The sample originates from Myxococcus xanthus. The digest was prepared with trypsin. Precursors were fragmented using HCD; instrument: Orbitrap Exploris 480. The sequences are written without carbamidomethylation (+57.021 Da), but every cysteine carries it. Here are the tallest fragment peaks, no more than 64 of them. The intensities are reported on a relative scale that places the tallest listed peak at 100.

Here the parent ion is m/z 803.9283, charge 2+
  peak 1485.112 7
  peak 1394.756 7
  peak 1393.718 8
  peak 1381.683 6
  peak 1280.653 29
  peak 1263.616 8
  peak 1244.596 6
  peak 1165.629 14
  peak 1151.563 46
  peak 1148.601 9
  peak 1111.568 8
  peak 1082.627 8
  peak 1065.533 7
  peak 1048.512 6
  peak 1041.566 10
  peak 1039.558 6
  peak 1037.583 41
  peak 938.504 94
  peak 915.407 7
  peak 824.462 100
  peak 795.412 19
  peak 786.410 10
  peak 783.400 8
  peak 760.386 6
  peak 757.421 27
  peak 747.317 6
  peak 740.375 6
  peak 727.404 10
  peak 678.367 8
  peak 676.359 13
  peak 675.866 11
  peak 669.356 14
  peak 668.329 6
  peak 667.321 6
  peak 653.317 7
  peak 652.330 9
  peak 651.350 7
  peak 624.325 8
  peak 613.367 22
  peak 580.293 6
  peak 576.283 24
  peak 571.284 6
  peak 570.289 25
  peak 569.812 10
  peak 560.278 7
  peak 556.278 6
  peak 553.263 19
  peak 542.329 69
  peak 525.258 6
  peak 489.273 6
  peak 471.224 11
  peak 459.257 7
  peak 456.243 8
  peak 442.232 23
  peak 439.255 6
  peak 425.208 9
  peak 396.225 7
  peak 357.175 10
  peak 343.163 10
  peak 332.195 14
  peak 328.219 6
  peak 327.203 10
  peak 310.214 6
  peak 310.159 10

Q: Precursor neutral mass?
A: 1605.842 Da [(m/z − 1.00728) × 2].

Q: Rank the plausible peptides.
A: VNLDQVNPNAPLGQK
Probability: 0.99

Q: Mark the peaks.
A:
332.195,y3 +GQK
542.329,y5 +PL
613.367,y6 +A
727.404,y7 +N
824.462,y8 +P
938.504,y9 +N
1037.583,y10 +V
1165.629,y11 +Q
1280.653,y12 +D
327.203,b3 +VNL
442.232,b4 +D
570.289,b5 +Q
669.356,b6 +V
783.400,b7 +N
1065.533,b10 +PNA
1148.601,y11-NH3
1263.616,y12-NH3
425.208,b4-NH3
553.263,b5-NH3
651.350,b6-H2O
652.330,b6-NH3
1048.512,b10-NH3
795.412,parent-NH3^2+
343.163,int(NLD)
357.175,int(LDQ)
396.225,int(NAPL)
456.243,int(LDQV)

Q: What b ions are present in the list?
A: b3, b4, b5, b6, b7 and b10.

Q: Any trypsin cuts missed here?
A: No missed cleavages.